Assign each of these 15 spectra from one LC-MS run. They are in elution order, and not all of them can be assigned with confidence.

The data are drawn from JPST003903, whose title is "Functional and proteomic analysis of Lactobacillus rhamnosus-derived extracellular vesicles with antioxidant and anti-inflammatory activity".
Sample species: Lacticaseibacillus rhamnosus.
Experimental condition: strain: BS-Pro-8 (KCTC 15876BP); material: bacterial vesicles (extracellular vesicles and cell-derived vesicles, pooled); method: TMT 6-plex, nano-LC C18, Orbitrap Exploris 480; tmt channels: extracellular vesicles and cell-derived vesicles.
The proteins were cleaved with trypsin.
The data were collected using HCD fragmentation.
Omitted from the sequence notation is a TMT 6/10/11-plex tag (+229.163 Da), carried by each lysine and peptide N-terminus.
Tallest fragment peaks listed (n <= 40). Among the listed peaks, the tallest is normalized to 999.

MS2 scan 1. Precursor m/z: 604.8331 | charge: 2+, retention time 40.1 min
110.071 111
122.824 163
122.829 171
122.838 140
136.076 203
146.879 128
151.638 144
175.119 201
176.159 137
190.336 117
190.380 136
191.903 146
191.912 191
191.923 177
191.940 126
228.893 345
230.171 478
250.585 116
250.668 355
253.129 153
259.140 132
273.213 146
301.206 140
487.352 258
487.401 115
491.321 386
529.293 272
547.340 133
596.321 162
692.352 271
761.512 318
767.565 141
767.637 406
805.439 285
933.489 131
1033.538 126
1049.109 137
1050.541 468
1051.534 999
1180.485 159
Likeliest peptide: ANNYIQTR
Chance of being right: 0.85
Bond coverage: 6 of 7 | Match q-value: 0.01 | Protein: Galactose-1-phosphate uridylyltransferase (galT, Q29ZI7)
Annotation:
110.071 111 n/a
122.824 163 n/a
122.829 171 n/a
122.838 140 n/a
136.076 203 Y immonium
146.879 128 n/a
151.638 144 n/a
175.119 201 y1
176.159 137 n/a
190.336 117 n/a
190.380 136 n/a
191.903 146 n/a
191.912 191 n/a
191.923 177 n/a
191.940 126 n/a
228.893 345 n/a
230.171 478 whole tag
250.585 116 n/a
250.668 355 n/a
253.129 153 n/a
259.140 132 y2-NH3
273.213 146 a1
301.206 140 b1
487.352 258 n/a
487.401 115 n/a
491.321 386 n/a
529.293 272 b3
547.340 133 n/a
596.321 162 prec-NH3++
692.352 271 b4
761.512 318 n/a
767.565 141 n/a
767.637 406 n/a
805.439 285 b5
933.489 131 b6
1033.538 126 n/a
1049.109 137 n/a
1050.541 468 n/a
1051.534 999 n/a
1180.485 159 n/a

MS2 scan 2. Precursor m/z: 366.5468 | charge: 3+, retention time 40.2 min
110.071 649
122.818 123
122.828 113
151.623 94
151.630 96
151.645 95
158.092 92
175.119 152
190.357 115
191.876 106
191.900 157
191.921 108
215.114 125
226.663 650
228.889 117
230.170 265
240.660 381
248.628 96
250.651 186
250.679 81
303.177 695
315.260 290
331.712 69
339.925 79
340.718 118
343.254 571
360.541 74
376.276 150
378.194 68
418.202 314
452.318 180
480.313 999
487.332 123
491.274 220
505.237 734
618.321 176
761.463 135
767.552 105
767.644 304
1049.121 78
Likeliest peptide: LHLSDAGR
Chance of being right: 0.95
Bond coverage: 6 of 7 | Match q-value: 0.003
Annotation:
110.071 649 H immonium
122.818 123 n/a
122.828 113 n/a
151.623 94 n/a
151.630 96 n/a
151.645 95 n/a
158.092 92 y1-NH3
175.119 152 y1
190.357 115 n/a
191.876 106 n/a
191.900 157 n/a
191.921 108 n/a
215.114 125 y2-NH3
226.663 650 n/a
228.889 117 n/a
230.170 265 whole tag
240.660 381 b2++
248.628 96 n/a
250.651 186 n/a
250.679 81 n/a
303.177 695 y3
315.260 290 a1
331.712 69 b4-H2O++
339.925 79 n/a
340.718 118 b4++
343.254 571 b1
360.541 74 prec-H2O+++
376.276 150 n/a
378.194 68 y7++
418.202 314 y4
452.318 180 a2
480.313 999 b2
487.332 123 n/a
491.274 220 n/a
505.237 734 y5
618.321 176 y6
761.463 135 n/a
767.552 105 n/a
767.644 304 n/a
1049.121 78 n/a

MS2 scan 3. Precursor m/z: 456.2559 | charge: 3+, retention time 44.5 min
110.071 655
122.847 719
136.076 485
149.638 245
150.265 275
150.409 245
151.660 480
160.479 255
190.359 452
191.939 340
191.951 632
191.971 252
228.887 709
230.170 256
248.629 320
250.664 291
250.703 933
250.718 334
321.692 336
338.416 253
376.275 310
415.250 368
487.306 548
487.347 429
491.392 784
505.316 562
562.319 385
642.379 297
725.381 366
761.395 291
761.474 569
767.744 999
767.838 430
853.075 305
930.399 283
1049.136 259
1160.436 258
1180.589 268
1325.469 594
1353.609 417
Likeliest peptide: ANFYHEK
Chance of being right: 0.80
Annotation:
110.071 655 H immonium
122.847 719 n/a
136.076 485 Y immonium
149.638 245 n/a
150.265 275 n/a
150.409 245 n/a
151.660 480 n/a
160.479 255 n/a
190.359 452 n/a
191.939 340 n/a
191.951 632 n/a
191.971 252 n/a
228.887 709 n/a
230.170 256 whole tag
248.629 320 n/a
250.664 291 n/a
250.703 933 n/a
250.718 334 n/a
321.692 336 y3++
338.416 253 n/a
376.275 310 y1
415.250 368 b2
487.306 548 y2-H2O
487.347 429 n/a
491.392 784 n/a
505.316 562 y2
562.319 385 b3
642.379 297 y3
725.381 366 b4
761.395 291 n/a
761.474 569 n/a
767.744 999 n/a
767.838 430 n/a
853.075 305 n/a
930.399 283 n/a
1049.136 259 n/a
1160.436 258 n/a
1180.589 268 n/a
1325.469 594 n/a
1353.609 417 n/a

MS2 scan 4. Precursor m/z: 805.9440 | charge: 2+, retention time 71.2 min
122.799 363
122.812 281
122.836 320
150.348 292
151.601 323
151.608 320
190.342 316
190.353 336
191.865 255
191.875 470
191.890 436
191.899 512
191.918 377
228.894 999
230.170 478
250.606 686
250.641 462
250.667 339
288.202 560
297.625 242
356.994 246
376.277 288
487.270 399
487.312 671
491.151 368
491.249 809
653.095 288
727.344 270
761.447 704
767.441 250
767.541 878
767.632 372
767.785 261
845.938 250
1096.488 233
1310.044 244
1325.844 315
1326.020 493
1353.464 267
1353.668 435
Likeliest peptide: none found

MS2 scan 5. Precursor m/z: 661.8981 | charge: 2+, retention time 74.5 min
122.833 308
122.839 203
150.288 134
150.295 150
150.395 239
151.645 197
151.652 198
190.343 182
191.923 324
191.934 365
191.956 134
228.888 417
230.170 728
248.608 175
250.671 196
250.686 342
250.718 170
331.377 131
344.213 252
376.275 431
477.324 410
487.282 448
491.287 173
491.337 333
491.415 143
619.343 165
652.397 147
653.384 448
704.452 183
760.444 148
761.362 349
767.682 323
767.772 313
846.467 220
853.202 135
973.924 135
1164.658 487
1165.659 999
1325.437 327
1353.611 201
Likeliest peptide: NFQNLTK
Chance of being right: 0.75
Annotation:
122.833 308 n/a
122.839 203 n/a
150.288 134 n/a
150.295 150 n/a
150.395 239 n/a
151.645 197 n/a
151.652 198 n/a
190.343 182 n/a
191.923 324 n/a
191.934 365 n/a
191.956 134 n/a
228.888 417 n/a
230.170 728 whole tag
248.608 175 n/a
250.671 196 n/a
250.686 342 n/a
250.718 170 n/a
331.377 131 n/a
344.213 252 b1
376.275 431 y1
477.324 410 y2
487.282 448 n/a
491.287 173 b2
491.337 333 n/a
491.415 143 n/a
619.343 165 b3
652.397 147 n/a
653.384 448 prec-NH3++
704.452 183 y4
760.444 148 n/a
761.362 349 n/a
767.682 323 n/a
767.772 313 n/a
846.467 220 b5
853.202 135 n/a
973.924 135 n/a
1164.658 487 n/a
1165.659 999 n/a
1325.437 327 n/a
1353.611 201 n/a

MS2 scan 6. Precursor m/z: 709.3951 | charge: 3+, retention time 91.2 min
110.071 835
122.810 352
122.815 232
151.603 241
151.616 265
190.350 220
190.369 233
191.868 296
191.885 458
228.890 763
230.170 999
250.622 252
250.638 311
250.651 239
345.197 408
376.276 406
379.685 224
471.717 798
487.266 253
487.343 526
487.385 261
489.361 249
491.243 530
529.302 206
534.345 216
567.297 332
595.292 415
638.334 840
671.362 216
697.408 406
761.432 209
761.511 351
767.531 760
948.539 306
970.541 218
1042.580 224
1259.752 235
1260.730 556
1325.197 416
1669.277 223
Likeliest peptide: LFSVNTGHATTAYTGK
Chance of being right: 0.70
Annotation:
110.071 835 H immonium
122.810 352 n/a
122.815 232 n/a
151.603 241 n/a
151.616 265 n/a
190.350 220 n/a
190.369 233 n/a
191.868 296 n/a
191.885 458 n/a
228.890 763 n/a
230.170 999 whole tag
250.622 252 n/a
250.638 311 n/a
250.651 239 n/a
345.197 408 n/a
376.276 406 y1
379.685 224 n/a
471.717 798 n/a
487.266 253 n/a
487.343 526 n/a
487.385 261 n/a
489.361 249 n/a
491.243 530 n/a
529.302 206 n/a
534.345 216 y3
567.297 332 n/a
595.292 415 n/a
638.334 840 n/a
671.362 216 n/a
697.408 406 y4
761.432 209 n/a
761.511 351 n/a
767.531 760 n/a
948.539 306 b7
970.541 218 y7
1042.580 224 n/a
1259.752 235 n/a
1260.730 556 n/a
1325.197 416 n/a
1669.277 223 n/a

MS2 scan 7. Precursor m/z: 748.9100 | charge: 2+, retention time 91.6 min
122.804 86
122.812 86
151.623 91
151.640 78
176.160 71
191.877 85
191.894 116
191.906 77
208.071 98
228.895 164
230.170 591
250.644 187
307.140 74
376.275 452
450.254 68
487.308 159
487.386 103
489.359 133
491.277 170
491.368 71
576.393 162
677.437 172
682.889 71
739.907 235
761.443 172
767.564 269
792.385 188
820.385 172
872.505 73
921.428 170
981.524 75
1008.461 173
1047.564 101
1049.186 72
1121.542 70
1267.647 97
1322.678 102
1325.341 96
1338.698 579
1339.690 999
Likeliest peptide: SETADSTSLK
Chance of being right: 0.40
Annotation:
122.804 86 n/a
122.812 86 n/a
151.623 91 n/a
151.640 78 n/a
176.160 71 n/a
191.877 85 n/a
191.894 116 n/a
191.906 77 n/a
208.071 98 n/a
228.895 164 n/a
230.170 591 whole tag
250.644 187 n/a
307.140 74 n/a
376.275 452 y1
450.254 68 n/a
487.308 159 n/a
487.386 103 n/a
489.359 133 y2
491.277 170 n/a
491.368 71 n/a
576.393 162 y3
677.437 172 y4
682.889 71 n/a
739.907 235 prec-H2O++
761.443 172 n/a
767.564 269 n/a
792.385 188 a6
820.385 172 b6
872.505 73 n/a
921.428 170 b7
981.524 75 n/a
1008.461 173 b8
1047.564 101 n/a
1049.186 72 n/a
1121.542 70 b9
1267.647 97 n/a
1322.678 102 n/a
1325.341 96 n/a
1338.698 579 n/a
1339.690 999 n/a

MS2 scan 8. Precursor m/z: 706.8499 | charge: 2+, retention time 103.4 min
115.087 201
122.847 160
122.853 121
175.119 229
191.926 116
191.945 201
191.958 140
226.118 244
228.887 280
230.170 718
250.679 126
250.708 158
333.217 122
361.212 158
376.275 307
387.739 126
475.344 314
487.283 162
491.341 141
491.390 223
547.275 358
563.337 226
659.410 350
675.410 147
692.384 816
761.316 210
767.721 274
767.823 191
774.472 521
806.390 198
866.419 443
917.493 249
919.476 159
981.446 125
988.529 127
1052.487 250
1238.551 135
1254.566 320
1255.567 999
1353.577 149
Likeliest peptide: MADTASLMGMR
Chance of being right: 0.95
Bond coverage: 6 of 10 | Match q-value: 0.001
Annotation:
115.087 201 n/a
122.847 160 n/a
122.853 121 n/a
175.119 229 y1
191.926 116 n/a
191.945 201 n/a
191.958 140 n/a
226.118 244 n/a
228.887 280 n/a
230.170 718 whole tag
250.679 126 n/a
250.708 158 n/a
333.217 122 a1
361.212 158 b1
376.275 307 n/a
387.739 126 n/a
475.344 314 n/a
487.283 162 n/a
491.341 141 n/a
491.390 223 n/a
547.275 358 b3
563.337 226 n/a
659.410 350 n/a
675.410 147 n/a
692.384 816 n/a
761.316 210 n/a
767.721 274 n/a
767.823 191 n/a
774.472 521 n/a
806.390 198 b6
866.419 443 y8
917.493 249 n/a
919.476 159 b7
981.446 125 y9
988.529 127 n/a
1052.487 250 y10
1238.551 135 n/a
1254.566 320 n/a
1255.567 999 n/a
1353.577 149 n/a

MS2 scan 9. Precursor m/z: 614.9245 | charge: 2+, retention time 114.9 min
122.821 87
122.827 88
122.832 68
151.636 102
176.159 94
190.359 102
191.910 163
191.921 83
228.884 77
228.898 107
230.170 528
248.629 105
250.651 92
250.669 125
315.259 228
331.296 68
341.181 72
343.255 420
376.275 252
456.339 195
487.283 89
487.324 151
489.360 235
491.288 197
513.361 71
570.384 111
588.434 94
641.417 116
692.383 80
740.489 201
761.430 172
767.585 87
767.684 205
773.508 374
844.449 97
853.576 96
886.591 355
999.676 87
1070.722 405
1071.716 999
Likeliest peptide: unassigned

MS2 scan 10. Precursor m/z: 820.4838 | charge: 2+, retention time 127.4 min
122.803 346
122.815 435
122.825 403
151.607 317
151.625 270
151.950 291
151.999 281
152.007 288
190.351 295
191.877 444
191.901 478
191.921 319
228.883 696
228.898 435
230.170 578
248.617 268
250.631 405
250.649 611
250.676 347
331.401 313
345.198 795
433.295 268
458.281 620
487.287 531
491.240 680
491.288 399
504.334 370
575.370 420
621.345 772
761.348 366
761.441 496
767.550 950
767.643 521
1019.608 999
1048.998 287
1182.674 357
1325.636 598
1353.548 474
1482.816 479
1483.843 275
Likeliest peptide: DIYPSFLAAGK
Chance of being right: 0.75
Annotation:
122.803 346 n/a
122.815 435 n/a
122.825 403 n/a
151.607 317 n/a
151.625 270 n/a
151.950 291 n/a
151.999 281 n/a
152.007 288 n/a
190.351 295 n/a
191.877 444 n/a
191.901 478 n/a
191.921 319 n/a
228.883 696 n/a
228.898 435 n/a
230.170 578 whole tag
248.617 268 n/a
250.631 405 n/a
250.649 611 n/a
250.676 347 n/a
331.401 313 n/a
345.198 795 b1
433.295 268 y2
458.281 620 b2
487.287 531 n/a
491.240 680 n/a
491.288 399 n/a
504.334 370 y3
575.370 420 y4
621.345 772 b3
761.348 366 n/a
761.441 496 n/a
767.550 950 n/a
767.643 521 n/a
1019.608 999 y8
1048.998 287 n/a
1182.674 357 y9
1325.636 598 n/a
1353.548 474 n/a
1482.816 479 n/a
1483.843 275 n/a

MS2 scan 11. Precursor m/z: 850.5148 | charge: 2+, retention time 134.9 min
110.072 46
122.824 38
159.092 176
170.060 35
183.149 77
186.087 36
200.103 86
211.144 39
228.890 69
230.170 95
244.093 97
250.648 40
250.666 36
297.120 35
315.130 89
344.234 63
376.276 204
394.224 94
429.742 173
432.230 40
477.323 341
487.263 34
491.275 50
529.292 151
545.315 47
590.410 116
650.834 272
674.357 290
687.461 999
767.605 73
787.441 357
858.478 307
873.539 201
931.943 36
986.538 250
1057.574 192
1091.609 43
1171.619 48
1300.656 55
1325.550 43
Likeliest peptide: DGLLGVAGPMAIK
Chance of being right: 0.55
Annotation:
110.072 46 n/a
122.824 38 n/a
159.092 176 n/a
170.060 35 n/a
183.149 77 n/a
186.087 36 n/a
200.103 86 n/a
211.144 39 n/a
228.890 69 n/a
230.170 95 whole tag
244.093 97 n/a
250.648 40 n/a
250.666 36 n/a
297.120 35 n/a
315.130 89 n/a
344.234 63 n/a
376.276 204 y1
394.224 94 n/a
429.742 173 n/a
432.230 40 n/a
477.323 341 n/a
487.263 34 n/a
491.275 50 n/a
529.292 151 n/a
545.315 47 n/a
590.410 116 n/a
650.834 272 n/a
674.357 290 n/a
687.461 999 n/a
767.605 73 n/a
787.441 357 n/a
858.478 307 n/a
873.539 201 n/a
931.943 36 n/a
986.538 250 n/a
1057.574 192 n/a
1091.609 43 n/a
1171.619 48 n/a
1300.656 55 n/a
1325.550 43 n/a
Further peaks fit a co-eluting peptide: SDIEIAQANEASSMWPITK/3 at m/z 850.45, with 432.230: b2, 477.323: y2, 545.315: b3, 590.410: y3, 674.357: b4, 687.461: y4, 787.441: b5, 858.478: b6, 873.539: y5, 986.538: b7, 1057.574: b8, 1091.609: y7, 1171.619: b9, 1300.656: b10

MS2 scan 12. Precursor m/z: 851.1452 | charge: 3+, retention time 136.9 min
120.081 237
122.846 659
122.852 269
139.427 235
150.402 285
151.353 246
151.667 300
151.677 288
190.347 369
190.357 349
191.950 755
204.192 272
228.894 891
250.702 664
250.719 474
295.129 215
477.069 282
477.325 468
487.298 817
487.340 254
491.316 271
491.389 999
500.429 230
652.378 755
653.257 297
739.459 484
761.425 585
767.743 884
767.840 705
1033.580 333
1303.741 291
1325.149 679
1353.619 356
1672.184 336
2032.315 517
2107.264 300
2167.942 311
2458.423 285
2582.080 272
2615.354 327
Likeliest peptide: ISGAVGTFANTPPAVEAYVTK
Chance of being right: 0.35
Annotation:
120.081 237 F immonium
122.846 659 n/a
122.852 269 n/a
139.427 235 n/a
150.402 285 n/a
151.353 246 n/a
151.667 300 n/a
151.677 288 n/a
190.347 369 n/a
190.357 349 n/a
191.950 755 n/a
204.192 272 n/a
228.894 891 n/a
250.702 664 n/a
250.719 474 n/a
295.129 215 n/a
477.069 282 n/a
477.325 468 y2
487.298 817 b3
487.340 254 n/a
491.316 271 n/a
491.389 999 n/a
500.429 230 n/a
652.378 755 y10++
653.257 297 n/a
739.459 484 y4
761.425 585 n/a
767.743 884 n/a
767.840 705 n/a
1033.580 333 b9
1303.741 291 y10
1325.149 679 n/a
1353.619 356 n/a
1672.184 336 n/a
2032.315 517 n/a
2107.264 300 n/a
2167.942 311 n/a
2458.423 285 n/a
2582.080 272 n/a
2615.354 327 n/a

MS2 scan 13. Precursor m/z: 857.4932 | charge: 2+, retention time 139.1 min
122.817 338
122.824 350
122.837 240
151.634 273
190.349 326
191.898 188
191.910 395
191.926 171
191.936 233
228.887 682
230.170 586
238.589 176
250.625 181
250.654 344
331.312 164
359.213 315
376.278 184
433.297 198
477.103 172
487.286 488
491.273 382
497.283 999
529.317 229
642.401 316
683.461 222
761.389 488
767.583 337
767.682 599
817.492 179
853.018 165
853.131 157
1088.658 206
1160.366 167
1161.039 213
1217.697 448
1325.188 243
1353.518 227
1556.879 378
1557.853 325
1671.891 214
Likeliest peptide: ELGLLGYIEPPQR
Chance of being right: 0.65
Annotation:
122.817 338 n/a
122.824 350 n/a
122.837 240 n/a
151.634 273 n/a
190.349 326 n/a
191.898 188 n/a
191.910 395 n/a
191.926 171 n/a
191.936 233 n/a
228.887 682 n/a
230.170 586 whole tag
238.589 176 n/a
250.625 181 n/a
250.654 344 n/a
331.312 164 n/a
359.213 315 b1
376.278 184 n/a
433.297 198 n/a
477.103 172 n/a
487.286 488 n/a
491.273 382 n/a
497.283 999 y4
529.317 229 b3
642.401 316 b4
683.461 222 n/a
761.389 488 n/a
767.583 337 n/a
767.682 599 n/a
817.492 179 n/a
853.018 165 n/a
853.131 157 n/a
1088.658 206 b8
1160.366 167 n/a
1161.039 213 n/a
1217.697 448 b9
1325.188 243 n/a
1353.518 227 n/a
1556.879 378 n/a
1557.853 325 n/a
1671.891 214 n/a

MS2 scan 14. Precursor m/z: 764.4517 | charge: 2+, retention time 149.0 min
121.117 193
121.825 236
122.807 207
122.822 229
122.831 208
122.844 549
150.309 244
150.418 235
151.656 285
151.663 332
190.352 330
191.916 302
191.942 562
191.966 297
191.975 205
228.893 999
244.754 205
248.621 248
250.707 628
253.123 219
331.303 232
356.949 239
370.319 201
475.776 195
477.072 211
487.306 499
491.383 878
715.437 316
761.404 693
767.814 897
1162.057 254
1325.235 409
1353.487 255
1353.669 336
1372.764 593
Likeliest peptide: unidentified

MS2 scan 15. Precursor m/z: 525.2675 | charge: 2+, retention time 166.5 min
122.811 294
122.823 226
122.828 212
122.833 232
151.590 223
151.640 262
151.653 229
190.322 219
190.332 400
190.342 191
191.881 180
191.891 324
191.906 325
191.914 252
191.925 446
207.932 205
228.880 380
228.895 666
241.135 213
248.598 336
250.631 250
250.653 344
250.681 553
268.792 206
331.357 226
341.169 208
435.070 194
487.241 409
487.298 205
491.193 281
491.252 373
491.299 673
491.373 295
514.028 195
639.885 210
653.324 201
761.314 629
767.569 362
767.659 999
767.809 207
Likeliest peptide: none found